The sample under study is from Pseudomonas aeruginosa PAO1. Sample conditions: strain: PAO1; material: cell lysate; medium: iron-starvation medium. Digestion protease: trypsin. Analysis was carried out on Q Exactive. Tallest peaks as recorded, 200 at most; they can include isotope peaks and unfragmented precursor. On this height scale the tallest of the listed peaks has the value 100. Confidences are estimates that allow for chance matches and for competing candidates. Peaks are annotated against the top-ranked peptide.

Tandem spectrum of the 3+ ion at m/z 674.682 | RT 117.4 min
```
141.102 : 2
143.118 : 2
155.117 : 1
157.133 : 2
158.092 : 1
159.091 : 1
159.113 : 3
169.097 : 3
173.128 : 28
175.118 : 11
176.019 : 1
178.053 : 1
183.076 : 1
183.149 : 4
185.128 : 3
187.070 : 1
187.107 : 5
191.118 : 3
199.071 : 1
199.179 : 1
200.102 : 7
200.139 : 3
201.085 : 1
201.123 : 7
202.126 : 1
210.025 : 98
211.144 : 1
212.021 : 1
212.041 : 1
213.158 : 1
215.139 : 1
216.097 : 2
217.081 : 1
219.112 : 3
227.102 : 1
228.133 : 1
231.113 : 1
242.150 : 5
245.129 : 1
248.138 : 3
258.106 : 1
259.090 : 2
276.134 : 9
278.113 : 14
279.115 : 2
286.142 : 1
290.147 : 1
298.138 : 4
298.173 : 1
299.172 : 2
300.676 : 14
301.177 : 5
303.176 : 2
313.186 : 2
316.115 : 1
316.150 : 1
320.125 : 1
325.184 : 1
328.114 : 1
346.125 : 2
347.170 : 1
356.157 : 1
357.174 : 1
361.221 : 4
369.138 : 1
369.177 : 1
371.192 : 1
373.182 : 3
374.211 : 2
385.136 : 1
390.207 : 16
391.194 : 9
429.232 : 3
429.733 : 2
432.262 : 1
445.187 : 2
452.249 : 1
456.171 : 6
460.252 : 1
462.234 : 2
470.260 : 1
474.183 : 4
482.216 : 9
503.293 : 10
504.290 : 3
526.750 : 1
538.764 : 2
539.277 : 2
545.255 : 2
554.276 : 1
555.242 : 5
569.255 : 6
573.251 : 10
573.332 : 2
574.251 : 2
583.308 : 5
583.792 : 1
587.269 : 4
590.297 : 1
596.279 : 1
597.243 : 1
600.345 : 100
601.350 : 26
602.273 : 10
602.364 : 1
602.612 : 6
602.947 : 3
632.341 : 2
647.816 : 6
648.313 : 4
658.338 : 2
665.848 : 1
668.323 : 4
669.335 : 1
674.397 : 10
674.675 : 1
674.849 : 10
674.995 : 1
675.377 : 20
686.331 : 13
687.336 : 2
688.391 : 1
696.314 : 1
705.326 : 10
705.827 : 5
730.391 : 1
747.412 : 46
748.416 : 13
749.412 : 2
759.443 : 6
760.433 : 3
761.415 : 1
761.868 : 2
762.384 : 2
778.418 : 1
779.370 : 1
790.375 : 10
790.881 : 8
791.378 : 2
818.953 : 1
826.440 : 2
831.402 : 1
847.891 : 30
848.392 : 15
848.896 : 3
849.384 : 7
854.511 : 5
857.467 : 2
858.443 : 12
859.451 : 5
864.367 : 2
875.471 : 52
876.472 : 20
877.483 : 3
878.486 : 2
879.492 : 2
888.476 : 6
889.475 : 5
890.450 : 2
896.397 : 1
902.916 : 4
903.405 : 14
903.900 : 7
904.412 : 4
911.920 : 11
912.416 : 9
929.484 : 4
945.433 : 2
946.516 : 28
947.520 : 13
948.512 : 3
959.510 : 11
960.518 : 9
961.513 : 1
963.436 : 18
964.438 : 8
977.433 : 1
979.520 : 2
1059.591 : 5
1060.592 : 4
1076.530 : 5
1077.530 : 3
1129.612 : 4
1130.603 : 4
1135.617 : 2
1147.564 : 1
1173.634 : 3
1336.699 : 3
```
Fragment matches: 175.118 y1, 303.176 y2, 390.207 y3, 503.293 y4, 600.345 y5, 300.676 y5²⁺, 747.412 y6, 374.211 y6²⁺, 875.471 y7, 946.516 y8, 1059.591 y9, 1173.634 y10, 1336.699 y11, 187.107 b2, 316.150 b3, 445.187 b4, 573.251 b6, 686.331 b7, 963.436 b9, 1076.530 b10, 1147.564 b11, 158.092 y1-NH3, 373.182 y3-NH3, 730.391 y6-NH3, 857.467 y7-H2O, 858.443 y7-NH3, 429.232 y7-H2O²⁺, 929.484 y8-NH3, 169.097 b2-H2O, 298.138 b3-H2O, 555.242 b6-H2O, 668.323 b7-H2O, 945.433 b9-H2O, 159.113 a2, 545.255 a6, 658.338 a7, 674.675 precursor³⁺, 157.133 internal-AI-CO, 173.128 internal-IS-CO, 183.149 internal-PI-CO, 185.128 internal-AI, 187.070 internal-EG, 199.071 internal-SE-H2O, 200.102 internal-AQ, 200.139 internal-NL-CO, 201.123 internal-IS, 211.144 internal-PI, 216.097 internal-SQ, 217.081 internal-SE, 228.133 internal-NL, 242.150 internal-GAI, 245.129 internal-FP, 248.138 internal-QF-CO, 258.106 internal-EGA, 259.090 internal-EE, 276.134 internal-QF, 278.113 internal-YN, 298.173 internal-PIS, 299.172 internal-NLA, 313.186 internal-LAQ, 316.115 internal-EEG, 328.114 internal-SEE-H2O, 346.125 internal-SEE, 347.170 internal-AQF, 371.192 internal-EGAI, 391.194 internal-IYN, 460.252 internal-LAQF, 462.234 internal-AIYN, 202.126 internal-IS 13C, 279.115 internal-YN 13C, 301.177 y5²⁺ 13C, 429.733 y7-H2O²⁺ 13C, 574.251 b6 13C, 601.350 y5 13C, 687.336 b7 13C, 748.416 y6 13C, 749.412 y6 13C2, 859.451 y7-NH3 13C, 876.472 y7 13C, 877.483 y7 13C2, 878.486 y7 13C3, 947.520 y8 13C, 964.438 b9 13C, 1060.592 y9 13C, 1077.530 b10 13C
Rank 1: VSEEGAIYNLAQFPISQR (confidence 99%)
PTMs: none | Calculated monoisotopic mass: 2021.0218 Da | Explained intensity: 56% | Protein match: DUF4426 domain-containing protein (PA0388, Q9I6A7) | Position in protein: 93-110 | Order taken from the database: V1-S2, G5-A6